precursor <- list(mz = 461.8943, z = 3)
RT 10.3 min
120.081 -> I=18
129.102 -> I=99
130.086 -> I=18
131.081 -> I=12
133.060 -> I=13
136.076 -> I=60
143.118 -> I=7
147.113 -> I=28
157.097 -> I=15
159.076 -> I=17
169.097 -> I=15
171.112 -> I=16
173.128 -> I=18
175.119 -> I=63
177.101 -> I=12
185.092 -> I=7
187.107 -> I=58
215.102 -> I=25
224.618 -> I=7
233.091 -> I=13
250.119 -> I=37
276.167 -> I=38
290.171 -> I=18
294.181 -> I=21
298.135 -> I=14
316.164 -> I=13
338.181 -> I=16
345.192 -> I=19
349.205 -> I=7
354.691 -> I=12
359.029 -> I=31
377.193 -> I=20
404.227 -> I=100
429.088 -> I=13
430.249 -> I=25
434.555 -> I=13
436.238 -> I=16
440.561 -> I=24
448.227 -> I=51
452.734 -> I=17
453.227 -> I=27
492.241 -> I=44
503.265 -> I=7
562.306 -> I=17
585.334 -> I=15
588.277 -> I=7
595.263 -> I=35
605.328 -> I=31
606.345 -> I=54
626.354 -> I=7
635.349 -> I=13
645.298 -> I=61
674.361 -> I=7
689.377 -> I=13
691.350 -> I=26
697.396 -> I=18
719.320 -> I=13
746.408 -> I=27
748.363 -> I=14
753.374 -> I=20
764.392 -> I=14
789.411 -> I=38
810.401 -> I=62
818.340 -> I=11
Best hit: RYQM[Oxidation]PSLSETR
Probability: 0.99
Mods: oxidation on M4 | Molecular formula: C57H94N18O20S | Mass error: -0.1 ppm | Explained intensity: 25% | Bonds covered: 6 of 10
Peak labels:
175.119: y1
276.167: y2
492.241: y4
605.328: y5
789.411: y7
448.227: b3
224.618: b3++
595.263: b4
298.135: b4++
440.561: p-CH4SO+++
136.076: Imm-Y

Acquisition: Protease: trypsin. Tandem mass spectra were obtained by HCD.